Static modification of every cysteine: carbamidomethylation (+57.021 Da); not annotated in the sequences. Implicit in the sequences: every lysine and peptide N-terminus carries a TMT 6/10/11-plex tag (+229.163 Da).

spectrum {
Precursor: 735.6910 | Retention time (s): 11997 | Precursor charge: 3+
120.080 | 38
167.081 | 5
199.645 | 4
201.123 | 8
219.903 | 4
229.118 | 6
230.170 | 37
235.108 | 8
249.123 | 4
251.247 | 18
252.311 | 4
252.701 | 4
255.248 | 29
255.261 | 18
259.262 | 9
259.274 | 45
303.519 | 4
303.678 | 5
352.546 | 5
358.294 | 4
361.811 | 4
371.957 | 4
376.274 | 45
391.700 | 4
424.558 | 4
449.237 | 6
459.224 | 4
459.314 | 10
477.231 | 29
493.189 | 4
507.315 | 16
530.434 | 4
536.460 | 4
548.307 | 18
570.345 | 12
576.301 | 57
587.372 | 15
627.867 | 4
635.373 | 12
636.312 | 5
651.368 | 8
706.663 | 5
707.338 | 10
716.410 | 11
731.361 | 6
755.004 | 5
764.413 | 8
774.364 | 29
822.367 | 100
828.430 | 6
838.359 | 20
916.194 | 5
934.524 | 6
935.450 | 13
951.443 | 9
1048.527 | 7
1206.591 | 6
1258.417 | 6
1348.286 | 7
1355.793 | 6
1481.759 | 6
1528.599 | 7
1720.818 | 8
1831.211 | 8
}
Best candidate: SCVM(+15.99)DILDDFEQMK (80%); or SCVMDILDDFEQM(+15.99)K (20%)
Fragment ions (top candidate):
mz,ion
120.080,F immonium
230.170,tag ion
376.274,y1
449.237,a2
459.224,b2-H2O
477.231,b2
507.315,y2
548.307,a3
576.301,b3
635.373,y3
764.413,y4
774.364,b5-CH4SO
838.359,b5
951.443,b6

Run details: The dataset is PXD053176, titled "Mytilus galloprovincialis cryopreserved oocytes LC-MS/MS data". Taxonomy: Mytilus galloprovincialis. The sample: material: oocytes; multiplexed conditions: seawater control, DMSO 1.5 M, ethylene glycol 1.5 M, each cryoprotectant with flash freezing or monitored slow freezing; fraction: 5. The sample was digested using trypsin. The instrument was LTQ Orbitrap Elite.